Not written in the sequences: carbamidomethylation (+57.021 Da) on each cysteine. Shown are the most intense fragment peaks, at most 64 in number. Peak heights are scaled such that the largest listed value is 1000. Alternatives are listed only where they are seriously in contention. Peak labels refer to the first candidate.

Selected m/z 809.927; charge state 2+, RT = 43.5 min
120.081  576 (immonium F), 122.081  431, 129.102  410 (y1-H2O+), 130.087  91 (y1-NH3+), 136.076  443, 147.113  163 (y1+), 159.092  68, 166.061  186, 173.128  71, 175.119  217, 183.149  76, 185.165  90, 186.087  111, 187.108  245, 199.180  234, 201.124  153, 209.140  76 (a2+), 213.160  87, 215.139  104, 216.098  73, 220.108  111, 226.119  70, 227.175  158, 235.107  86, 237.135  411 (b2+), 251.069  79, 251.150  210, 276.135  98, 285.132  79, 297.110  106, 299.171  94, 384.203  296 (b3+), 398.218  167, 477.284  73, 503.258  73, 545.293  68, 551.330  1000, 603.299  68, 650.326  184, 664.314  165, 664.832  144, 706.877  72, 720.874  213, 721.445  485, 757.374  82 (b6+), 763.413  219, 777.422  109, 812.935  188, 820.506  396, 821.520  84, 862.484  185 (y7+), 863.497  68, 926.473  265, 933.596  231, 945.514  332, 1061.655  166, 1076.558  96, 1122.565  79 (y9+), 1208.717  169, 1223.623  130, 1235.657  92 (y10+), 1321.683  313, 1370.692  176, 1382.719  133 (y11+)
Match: VHFLMEPFCVVLK
Est. probability: 0.90
Alternatives: none close
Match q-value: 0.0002

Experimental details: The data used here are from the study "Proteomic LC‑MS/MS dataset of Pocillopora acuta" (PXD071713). Sample: Pocillopora acuta. Sample details: material: whole larvae (pool of 10); time: stage 4 settler. The peptides come from proteins digested with trypsin. How were the spectra acquired? On Q Exactive HF, using HCD.